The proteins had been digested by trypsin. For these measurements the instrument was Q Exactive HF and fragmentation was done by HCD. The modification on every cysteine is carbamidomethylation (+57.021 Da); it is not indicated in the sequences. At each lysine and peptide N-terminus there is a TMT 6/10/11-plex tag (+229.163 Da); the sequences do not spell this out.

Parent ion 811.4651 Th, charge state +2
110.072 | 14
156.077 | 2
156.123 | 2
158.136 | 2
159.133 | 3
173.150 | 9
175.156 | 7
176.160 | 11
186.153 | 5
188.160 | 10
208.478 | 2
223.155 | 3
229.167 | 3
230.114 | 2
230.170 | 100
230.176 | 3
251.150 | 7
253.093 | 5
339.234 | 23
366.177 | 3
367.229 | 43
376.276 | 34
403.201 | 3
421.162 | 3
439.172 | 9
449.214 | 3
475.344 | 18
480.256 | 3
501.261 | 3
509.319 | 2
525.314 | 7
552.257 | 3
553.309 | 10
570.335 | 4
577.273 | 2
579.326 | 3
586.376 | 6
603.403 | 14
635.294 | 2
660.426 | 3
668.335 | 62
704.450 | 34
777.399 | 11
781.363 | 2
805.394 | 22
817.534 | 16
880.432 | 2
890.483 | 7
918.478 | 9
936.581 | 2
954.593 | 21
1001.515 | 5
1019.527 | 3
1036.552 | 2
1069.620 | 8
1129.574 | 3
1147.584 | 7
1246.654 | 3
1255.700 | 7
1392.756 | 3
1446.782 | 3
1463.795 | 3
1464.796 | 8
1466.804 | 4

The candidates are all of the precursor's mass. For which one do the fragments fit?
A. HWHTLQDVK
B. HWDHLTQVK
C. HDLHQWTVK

(B)

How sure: 99%
Peak identities: 110.07 (immonium H), 223.16 (int HL-CO), 230.11 (int TQ), 230.17 (tag ion), 251.15 (int HL), 253.09 (int DH), 339.23 (a1), 366.18 (int DHL), 367.23 (b1), 376.28 (y1), 403.20 (b4²⁺), 439.17 (int WDH), 475.34 (y2), 480.26 (int HLTQ), 501.26 (b6-H2O²⁺), 525.31 (a2), 552.26 (int WDHL), 553.31 (b2), 586.38 (y3-NH3), 603.40 (y3), 668.34 (b3), 704.45 (y4), 777.40 (a4), 805.39 (b4), 817.53 (y5), 890.48 (a5), 918.48 (b5), 936.58 (y6-H2O), 954.59 (y6), 1001.52 (b6-H2O), 1019.53 (b6), 1069.62 (y7), 1129.57 (b7-H2O), 1147.58 (b7), 1246.65 (b8), 1255.70 (y8)